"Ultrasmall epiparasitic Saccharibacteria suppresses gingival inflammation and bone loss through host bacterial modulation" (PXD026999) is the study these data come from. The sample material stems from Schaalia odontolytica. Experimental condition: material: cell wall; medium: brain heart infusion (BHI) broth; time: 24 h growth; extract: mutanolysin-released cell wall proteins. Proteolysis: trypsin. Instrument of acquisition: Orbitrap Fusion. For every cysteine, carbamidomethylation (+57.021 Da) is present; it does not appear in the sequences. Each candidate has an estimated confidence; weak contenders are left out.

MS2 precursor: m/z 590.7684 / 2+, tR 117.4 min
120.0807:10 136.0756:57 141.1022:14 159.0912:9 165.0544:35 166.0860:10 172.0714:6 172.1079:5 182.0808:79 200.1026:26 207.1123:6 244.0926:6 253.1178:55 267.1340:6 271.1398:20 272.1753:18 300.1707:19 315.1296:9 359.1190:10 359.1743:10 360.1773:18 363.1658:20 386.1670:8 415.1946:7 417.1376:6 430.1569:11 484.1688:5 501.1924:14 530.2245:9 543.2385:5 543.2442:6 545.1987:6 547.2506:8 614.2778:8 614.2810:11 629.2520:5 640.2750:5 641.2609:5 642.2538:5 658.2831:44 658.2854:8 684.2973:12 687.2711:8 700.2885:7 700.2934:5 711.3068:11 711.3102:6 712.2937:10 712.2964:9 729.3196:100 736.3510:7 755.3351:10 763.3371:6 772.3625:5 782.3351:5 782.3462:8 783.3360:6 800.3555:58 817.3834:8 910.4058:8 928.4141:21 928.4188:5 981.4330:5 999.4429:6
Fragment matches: no ion series assigned
ID: unidentified